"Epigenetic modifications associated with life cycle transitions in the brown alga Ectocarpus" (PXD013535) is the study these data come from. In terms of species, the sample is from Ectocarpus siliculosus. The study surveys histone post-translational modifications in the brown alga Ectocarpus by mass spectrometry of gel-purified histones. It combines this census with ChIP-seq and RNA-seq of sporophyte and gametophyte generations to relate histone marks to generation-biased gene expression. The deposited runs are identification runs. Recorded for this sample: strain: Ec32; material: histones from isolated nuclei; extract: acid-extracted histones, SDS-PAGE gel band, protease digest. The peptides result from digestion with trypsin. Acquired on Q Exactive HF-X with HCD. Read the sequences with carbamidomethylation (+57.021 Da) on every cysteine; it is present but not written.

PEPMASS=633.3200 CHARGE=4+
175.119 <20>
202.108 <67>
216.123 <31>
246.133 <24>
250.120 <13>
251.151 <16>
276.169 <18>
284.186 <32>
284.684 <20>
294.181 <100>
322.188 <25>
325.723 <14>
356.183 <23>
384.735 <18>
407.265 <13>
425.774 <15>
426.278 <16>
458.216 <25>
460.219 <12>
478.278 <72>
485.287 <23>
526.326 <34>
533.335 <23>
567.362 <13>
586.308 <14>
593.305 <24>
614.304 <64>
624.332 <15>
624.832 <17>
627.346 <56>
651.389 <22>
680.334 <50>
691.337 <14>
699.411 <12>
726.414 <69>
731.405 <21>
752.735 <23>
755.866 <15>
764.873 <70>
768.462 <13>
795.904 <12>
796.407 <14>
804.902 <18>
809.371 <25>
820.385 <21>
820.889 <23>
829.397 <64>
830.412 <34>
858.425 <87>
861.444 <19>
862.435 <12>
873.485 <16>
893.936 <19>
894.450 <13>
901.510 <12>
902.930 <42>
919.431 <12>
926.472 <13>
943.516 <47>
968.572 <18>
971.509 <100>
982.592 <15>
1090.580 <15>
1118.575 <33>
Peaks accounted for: 175.119 = y1 | 322.188 = y2 | 478.278 = y4 | 593.305 = y5 | 680.334 = y6 | 691.337 = y12^2 | 764.873 = y13^2 | 829.397 = y14^2 | 902.930 = y15^2 | 627.346 = b6 | 726.414 = b7 | 873.485 = b8 | 804.902 = b14^2 | 861.444 = b15^2 | 755.866 = y13-18^2 | 820.385 = y14-18^2 | 820.889 = y14-17^2 | 795.904 = b14-18^2 | 796.407 = b14-18^2 M+1
Suggested sequence: KAQLGEVFEFDRTSLESDGVFR
Estimated confidence: 0.99
PTMs: none | Formula: C112H172N30O37 | Bond coverage: 12 of 21 | Measured neutral mass: 2529.251 Da
Looks chimeric with: RWDGVPFIFK/2 at m/z 632.84, with 294.181 = y2 | 407.265 = y3 | 458.216 = b3 | 614.304 = b5 | 651.389 = y5 | 858.425 = b7 | 971.509 = b8 | 1118.575 = b9